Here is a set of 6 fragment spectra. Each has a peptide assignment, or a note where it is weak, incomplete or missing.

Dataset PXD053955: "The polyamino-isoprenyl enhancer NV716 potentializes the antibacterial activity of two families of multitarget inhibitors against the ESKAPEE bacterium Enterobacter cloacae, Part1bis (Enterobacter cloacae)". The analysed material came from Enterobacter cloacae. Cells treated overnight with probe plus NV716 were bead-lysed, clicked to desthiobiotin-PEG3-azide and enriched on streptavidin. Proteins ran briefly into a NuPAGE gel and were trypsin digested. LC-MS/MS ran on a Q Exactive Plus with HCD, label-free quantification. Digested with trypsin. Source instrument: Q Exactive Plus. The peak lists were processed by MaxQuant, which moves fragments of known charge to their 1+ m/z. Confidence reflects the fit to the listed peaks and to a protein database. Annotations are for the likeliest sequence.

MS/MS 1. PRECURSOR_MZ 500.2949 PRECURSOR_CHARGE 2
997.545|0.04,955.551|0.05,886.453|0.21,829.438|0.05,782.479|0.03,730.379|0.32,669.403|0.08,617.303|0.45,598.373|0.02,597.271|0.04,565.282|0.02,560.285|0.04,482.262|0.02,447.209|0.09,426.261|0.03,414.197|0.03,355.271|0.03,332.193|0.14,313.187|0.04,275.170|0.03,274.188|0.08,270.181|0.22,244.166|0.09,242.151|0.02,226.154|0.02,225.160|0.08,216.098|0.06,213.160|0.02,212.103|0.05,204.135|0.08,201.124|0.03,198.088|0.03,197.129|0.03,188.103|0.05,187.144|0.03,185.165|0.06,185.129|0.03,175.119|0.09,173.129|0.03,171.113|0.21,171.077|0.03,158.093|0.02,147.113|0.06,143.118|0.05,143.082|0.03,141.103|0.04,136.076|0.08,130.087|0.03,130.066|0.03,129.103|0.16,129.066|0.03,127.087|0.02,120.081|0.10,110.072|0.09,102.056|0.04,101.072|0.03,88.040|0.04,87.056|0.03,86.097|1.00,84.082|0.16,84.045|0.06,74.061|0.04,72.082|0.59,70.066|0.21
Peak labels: no assignments
Proposed peptide: not identified
Measured neutral mass: 998.575 Da

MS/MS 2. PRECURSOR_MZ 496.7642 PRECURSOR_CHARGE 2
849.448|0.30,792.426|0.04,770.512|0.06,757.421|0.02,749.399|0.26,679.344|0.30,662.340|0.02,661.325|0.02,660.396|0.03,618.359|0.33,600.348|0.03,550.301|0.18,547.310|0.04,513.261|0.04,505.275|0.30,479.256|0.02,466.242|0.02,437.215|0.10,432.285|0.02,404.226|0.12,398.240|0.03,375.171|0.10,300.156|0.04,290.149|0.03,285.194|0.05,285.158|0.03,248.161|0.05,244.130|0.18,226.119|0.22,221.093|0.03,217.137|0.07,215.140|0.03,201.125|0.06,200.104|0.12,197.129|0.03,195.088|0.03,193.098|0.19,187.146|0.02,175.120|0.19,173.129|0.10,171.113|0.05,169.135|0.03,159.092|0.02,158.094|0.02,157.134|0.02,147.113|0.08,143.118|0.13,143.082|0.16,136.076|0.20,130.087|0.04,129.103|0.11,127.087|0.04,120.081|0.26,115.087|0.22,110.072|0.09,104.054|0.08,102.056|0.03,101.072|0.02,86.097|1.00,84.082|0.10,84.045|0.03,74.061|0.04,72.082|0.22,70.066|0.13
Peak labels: 175.120 (y1); 404.226 (y4); 505.275 (y5); 618.359 (y6); 749.399 (y7); 244.130 (b2); 375.171 (b3); 158.094 (y1-17); 600.348 (y6-18); 226.119 (b2-18); 187.146 (internal-LT-28); 197.129 (internal-LT-18); 215.140 (internal-LT); 74.061 (imm(T)); 86.097 (imm(L/I)); 104.054 (imm(M))
Proposed peptide: [+43.0058]-SIMLTGTAR (prob. 85%)
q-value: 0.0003 | Measured neutral mass: 991.514 Da

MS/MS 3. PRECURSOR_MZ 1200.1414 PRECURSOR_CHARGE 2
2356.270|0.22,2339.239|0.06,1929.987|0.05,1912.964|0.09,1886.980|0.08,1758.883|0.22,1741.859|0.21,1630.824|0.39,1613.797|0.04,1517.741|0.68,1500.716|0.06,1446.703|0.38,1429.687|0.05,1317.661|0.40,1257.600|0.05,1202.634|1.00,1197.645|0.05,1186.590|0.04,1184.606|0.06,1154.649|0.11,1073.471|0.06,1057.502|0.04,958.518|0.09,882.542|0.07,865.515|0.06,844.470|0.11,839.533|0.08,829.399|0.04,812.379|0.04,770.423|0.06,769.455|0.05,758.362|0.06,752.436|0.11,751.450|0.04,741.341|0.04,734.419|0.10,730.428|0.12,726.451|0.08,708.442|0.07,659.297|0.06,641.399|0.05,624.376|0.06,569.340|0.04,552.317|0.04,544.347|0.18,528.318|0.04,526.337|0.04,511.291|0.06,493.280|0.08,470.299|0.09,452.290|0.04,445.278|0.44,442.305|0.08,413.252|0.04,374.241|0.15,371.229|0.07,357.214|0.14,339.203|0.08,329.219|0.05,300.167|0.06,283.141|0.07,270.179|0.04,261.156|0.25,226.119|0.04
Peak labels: no assignments
Proposed peptide: no reliable match
Measured neutral mass: 2398.268 Da

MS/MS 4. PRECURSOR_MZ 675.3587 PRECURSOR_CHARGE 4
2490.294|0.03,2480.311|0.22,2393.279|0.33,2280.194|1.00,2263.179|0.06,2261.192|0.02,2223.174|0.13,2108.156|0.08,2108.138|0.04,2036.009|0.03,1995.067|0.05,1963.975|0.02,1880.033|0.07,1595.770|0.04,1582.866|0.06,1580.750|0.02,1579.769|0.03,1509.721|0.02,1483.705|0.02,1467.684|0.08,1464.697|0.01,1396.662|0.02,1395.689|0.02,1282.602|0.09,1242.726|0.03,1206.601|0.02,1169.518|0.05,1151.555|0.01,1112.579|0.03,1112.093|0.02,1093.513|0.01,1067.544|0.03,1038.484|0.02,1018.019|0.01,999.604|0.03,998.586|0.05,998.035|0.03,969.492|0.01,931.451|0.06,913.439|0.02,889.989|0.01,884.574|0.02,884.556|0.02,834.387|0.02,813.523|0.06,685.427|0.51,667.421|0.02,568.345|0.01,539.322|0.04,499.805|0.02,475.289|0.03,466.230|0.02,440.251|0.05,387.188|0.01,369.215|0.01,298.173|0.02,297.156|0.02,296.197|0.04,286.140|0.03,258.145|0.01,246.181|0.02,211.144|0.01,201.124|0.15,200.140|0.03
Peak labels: 246.181 (y2); 475.289 (y5); 685.427 (y7); 813.523 (y8); 884.556 (y9); 499.805 (y10^2+); 1242.726 (y12); 1582.866 (y15); 201.124 (b2); 1112.579 (b20^2+); 667.421 (y7-18); 2480.311 (y23-18); 296.197 (b3-18); 258.145 (internal-SLG); 286.140 (internal-LGD); 369.215 (internal-PISA); 440.251 (internal-PISAA); 539.322 (internal-PISAAV)
Proposed peptide: LSLGDLDTLM[+57.0215]PQDMINAKPISAAVK (prob. 15%) or LSLGD[+57.0215]LDTLMPQDMINAKPISAAVK (prob. 10%) or LSLGDLD[+57.0215]TLMPQDMINAKPISAAVK (prob. 10%)
Measured neutral mass: 2697.406 Da

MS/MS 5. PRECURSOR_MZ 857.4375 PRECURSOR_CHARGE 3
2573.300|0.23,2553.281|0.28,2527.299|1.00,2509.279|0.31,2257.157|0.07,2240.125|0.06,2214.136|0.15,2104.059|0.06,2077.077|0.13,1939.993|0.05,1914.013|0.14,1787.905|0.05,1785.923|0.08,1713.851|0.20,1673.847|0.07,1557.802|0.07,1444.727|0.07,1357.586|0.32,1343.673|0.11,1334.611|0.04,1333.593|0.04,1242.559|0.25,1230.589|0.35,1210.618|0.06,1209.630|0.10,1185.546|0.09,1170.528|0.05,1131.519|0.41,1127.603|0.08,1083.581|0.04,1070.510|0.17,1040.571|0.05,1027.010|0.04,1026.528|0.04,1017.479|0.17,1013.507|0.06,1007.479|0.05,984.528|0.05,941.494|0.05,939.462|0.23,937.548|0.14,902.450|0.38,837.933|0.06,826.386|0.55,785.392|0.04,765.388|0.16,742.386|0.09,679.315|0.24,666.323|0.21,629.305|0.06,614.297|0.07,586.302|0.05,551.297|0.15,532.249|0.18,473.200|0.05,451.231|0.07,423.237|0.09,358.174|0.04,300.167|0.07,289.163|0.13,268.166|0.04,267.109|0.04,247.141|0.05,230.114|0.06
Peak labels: 423.237 (y3); 551.297 (y4); 666.323 (y5); 765.388 (y6); 902.450 (y7); 1017.479 (y8); 1131.519 (y9); 1230.589 (y10); 1343.673 (y11); 1444.727 (y12); 1557.802 (y13); 1785.923 (y15); 2257.157 (y18); 451.231 (b4); 614.297 (b5); 785.392 (b6); 1013.507 (b8); 1939.993 (y16-17); 2240.125 (y18-17); 1209.630 (b10-18); 1210.618 (b10-17); 1787.905 (b15-18); 586.302 (a5)
Proposed peptide: IAEHYK[+43.0058]LDLTIVNDHVDQTFR (prob. 90%)
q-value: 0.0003 | Measured neutral mass: 2569.291 Da

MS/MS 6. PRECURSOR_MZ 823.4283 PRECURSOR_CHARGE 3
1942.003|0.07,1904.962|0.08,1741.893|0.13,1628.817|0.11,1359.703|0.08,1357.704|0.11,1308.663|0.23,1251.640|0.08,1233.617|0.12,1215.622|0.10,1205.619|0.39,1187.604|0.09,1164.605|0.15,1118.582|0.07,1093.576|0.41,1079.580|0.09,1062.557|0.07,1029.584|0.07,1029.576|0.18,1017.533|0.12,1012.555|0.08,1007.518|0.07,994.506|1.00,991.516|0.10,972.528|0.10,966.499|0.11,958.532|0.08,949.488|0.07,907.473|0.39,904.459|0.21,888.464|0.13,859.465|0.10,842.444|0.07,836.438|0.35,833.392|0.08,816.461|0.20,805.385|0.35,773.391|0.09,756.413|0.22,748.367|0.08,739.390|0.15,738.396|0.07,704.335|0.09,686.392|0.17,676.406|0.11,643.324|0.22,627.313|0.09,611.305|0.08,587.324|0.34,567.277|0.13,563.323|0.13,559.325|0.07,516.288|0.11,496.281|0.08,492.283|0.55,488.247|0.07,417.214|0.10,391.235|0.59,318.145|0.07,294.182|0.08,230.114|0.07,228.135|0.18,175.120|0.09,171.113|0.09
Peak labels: 294.182 (y2); 391.235 (y3); 492.283 (y4); 563.323 (y5); 676.406 (y6); 836.438 (y7); 907.473 (y8); 994.506 (y9); 1093.576 (y10); 1164.605 (y11); 1251.640 (y12); 1308.663 (y13); 171.113 (b2); 228.135 (b3); 488.247 (b5); 587.324 (b6); 686.392 (b7); 958.532 (b9); 1029.576 (b10); 1012.555 (b10-17); 1357.704 (b14-18); 559.325 (a6); 318.145 (internal-GPY); 417.214 (internal-VGPY)
Proposed peptide: AVGPYVVTK[+43.0058]AMGSAVSAC[+57.0215]LATPFK (prob. 90%)
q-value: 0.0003 | Measured neutral mass: 2467.263 Da